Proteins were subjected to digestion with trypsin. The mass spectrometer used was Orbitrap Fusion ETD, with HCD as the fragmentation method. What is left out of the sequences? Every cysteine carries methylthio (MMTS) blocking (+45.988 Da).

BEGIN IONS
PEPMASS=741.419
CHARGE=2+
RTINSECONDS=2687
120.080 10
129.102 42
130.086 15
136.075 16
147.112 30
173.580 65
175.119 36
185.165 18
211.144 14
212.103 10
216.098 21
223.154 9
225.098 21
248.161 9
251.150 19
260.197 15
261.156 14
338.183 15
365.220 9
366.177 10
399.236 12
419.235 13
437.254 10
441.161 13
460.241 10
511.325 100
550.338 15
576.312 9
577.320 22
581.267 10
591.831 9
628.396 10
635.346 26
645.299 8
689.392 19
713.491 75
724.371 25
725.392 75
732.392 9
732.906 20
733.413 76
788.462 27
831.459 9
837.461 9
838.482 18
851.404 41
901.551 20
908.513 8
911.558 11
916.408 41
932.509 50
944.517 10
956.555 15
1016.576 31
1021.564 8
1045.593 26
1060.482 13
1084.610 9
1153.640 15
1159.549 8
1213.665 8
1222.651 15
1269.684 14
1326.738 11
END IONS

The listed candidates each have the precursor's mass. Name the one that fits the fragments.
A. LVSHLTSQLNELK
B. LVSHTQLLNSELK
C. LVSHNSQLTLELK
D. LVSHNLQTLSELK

A, namely LVSHLTSQLNELK. Match counts for b and y ions: 11 for A, 8 for B, 8 for C and 8 for D.

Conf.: 0.99
Assignments:
147.112  y1
260.197  y2
831.459  y7
932.509  y8
1045.593  y9
591.831  y10++
1269.684  y11
635.346  y11++
437.254  b4
550.338  b5
1222.651  b11
129.102  y1-H2O
130.086  y1-NH3
185.165  a2
732.906  precursor-NH3++
338.183  int. SHL
Likely also present: SQIHDIVLVGGSTR/2 at m/z 741.41, with y1 175.119, b2 216.098, y6 576.312, b5 581.267, y7 689.392, y8 788.462, y9 901.551, y10 1016.576, y11 1153.640